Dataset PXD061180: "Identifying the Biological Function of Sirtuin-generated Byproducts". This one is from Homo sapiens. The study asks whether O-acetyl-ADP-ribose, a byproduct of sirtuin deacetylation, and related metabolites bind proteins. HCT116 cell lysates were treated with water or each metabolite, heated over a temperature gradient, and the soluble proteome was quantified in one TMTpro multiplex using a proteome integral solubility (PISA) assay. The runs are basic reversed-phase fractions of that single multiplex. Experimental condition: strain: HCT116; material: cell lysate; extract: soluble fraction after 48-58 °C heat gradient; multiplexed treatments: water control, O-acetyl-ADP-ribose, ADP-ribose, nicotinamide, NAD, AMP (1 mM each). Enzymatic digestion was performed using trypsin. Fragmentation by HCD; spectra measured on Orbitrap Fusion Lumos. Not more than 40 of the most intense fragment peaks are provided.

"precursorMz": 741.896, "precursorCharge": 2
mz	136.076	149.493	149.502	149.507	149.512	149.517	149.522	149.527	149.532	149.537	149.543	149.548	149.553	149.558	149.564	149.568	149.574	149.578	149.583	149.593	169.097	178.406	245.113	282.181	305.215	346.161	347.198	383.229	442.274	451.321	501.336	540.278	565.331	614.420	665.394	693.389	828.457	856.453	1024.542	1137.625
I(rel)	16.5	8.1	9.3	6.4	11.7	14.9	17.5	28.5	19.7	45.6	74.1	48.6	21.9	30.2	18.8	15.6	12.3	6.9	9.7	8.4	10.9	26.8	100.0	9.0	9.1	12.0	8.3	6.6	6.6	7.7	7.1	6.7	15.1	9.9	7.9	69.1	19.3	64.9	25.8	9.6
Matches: {"[TMTpro]-PYQYPALTPE": "near certain, 99%"}
Calculated monoisotopic mass: 1481.7727 Da
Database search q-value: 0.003
Specificity: one end was not made by the enzyme
Peak identities: y2+ 245.113 | y3+ 346.161 | b2+ 565.331 | b3+ 693.389 | b4+ 856.453 | b6+ 1024.542 | b7+ 1137.625 | a3+ 665.394 | a4+ 828.457 | int(PAL) 282.181 | int(PALT) 383.229 | imm(Y) 136.076 | whole tag 305.215